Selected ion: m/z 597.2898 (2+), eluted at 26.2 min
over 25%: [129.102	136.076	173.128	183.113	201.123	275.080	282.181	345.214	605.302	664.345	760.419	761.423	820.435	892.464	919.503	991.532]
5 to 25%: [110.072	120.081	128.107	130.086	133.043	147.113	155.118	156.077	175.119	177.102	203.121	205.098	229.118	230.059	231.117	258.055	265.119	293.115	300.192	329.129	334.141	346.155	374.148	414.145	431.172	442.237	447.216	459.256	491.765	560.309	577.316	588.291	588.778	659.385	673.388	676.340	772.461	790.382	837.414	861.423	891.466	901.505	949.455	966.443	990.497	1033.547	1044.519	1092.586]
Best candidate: C(+57.02)NVGVSMGLTR [99%]
Modified residues: carbamidomethylation on C1 | Matched intensity: 27% | Backbone bonds with an ion: 7 of 10 | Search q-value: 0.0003 | Protein match: Guanine nucleotide-binding protein-like 3 (GNL3, Q9BVP2) | Taxon: Homo sapiens | Precursor neutral mass: 1192.565 Da | Peptide ends: one end was not made by the enzyme | Order taken from the database: M7-T10
Explained peaks:
mz,ion
175.119,y1
577.316,y5
664.345,y6
820.435,y8
919.503,y9
1033.547,y10
275.080,b2
374.148,b3
431.172,b4
258.055,b2-NH3
414.145,b4-NH3
133.043,a1
346.155,a3
588.291,precursor-H2O++
588.778,precursor-NH3++

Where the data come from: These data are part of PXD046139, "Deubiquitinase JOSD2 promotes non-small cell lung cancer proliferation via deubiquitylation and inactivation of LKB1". organism=Homo sapiens. Sample conditions: material: cell lysate affinity pull-down. enzyme=trypsin. Instrument: Q Exactive Plus, HCD.